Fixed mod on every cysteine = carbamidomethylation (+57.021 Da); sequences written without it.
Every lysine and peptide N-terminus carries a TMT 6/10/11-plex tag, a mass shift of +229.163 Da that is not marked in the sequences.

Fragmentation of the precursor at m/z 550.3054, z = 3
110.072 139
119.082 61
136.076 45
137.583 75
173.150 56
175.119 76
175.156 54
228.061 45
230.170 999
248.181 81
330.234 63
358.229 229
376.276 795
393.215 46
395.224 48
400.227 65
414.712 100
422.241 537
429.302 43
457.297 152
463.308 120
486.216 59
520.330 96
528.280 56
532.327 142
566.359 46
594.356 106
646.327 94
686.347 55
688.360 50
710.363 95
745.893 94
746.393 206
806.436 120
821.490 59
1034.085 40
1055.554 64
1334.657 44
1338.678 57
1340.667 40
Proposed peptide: QVHPDTGISSK and a sodium ion in place of a proton (+21.982 Da), position not fixed by the fragments, 90%
Measured neutral mass: 1647.894 Da
Peak identities: 230.170 -> tag ion, 376.276 -> y1, 358.229 -> b1, 457.297 -> b2, 532.327 -> y3-H2O, 110.072 -> imm H, 463.308 -> y2, 594.356 -> b3, 414.712 -> b5++, 1055.554 -> y8, 330.234 -> a1, 821.490 -> y6, 528.280 -> y8++, 566.359 -> a3, 429.302 -> a2

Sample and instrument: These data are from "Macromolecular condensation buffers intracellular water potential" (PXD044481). This sample is of Mus musculus origin. Recorded for this sample: material: primary lung fibroblasts; tmt channels: control, hypoosmotic, hyperosmotic, low temperature, high temperature (duplicates) mixed in one run. The peptides come from proteins digested with trypsin. Setup: Q Exactive, HCD.